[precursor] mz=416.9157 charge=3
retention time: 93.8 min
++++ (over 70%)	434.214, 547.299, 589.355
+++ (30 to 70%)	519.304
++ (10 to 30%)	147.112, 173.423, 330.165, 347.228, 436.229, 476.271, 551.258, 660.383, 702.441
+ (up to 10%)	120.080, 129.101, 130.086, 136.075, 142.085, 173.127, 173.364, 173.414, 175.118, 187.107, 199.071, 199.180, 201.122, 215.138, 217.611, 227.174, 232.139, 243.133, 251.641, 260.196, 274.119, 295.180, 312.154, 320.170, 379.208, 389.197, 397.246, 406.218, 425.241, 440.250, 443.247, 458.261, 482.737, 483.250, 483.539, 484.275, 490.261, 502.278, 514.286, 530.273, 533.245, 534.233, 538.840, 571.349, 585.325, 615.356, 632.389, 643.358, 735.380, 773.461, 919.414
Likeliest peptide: RYNLLLESLK
Confidence: high
Modifications: none
Intensity explained: 79%
Backbone bonds with an ion: 8 of 9
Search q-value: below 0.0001
Source protein: Rubrerythrin (rbr, A0ABV1D8T7)
Protein's organism: Enterocloster hominis
Order not shown by the fragments: R1-Y2
Explained peaks: y1+ (147.11) | y2+ (260.20) | y3+ (347.23) | y4+ (476.27) | y5+ (589.36) | y5++ (295.18) | y6+ (702.44) | b2+ (320.17) | b3+ (434.21) | b3++ (217.61) | b4+ (547.30) | b5+ (660.38) | b6+ (773.46) | y1-H2O+ (129.10) | y1-NH3+ (130.09) | y4-H2O+ (458.26) | y5-H2O+ (571.35) | b4-NH3+ (530.27) | b5-NH3+ (643.36) | b7-NH3++ (443.25) | a3+ (406.22) | a4+ (519.30) | a5+ (632.39) | SL-CO internal (173.13) | LL-CO internal (199.18) | SL internal (201.12) | LE-CO internal (215.14) | LL internal (227.17) | LE internal (243.13) | LES-H2O internal (312.15) | LES internal (330.17) | imm Y (136.08)

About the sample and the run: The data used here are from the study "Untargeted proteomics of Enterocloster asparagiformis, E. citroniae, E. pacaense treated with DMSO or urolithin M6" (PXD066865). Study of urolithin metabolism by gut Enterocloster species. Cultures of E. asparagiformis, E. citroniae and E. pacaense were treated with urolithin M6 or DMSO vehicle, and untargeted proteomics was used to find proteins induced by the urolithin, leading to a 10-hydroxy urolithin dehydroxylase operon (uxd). The peptides result from digestion with trypsin. Instrument | Orbitrap Fusion.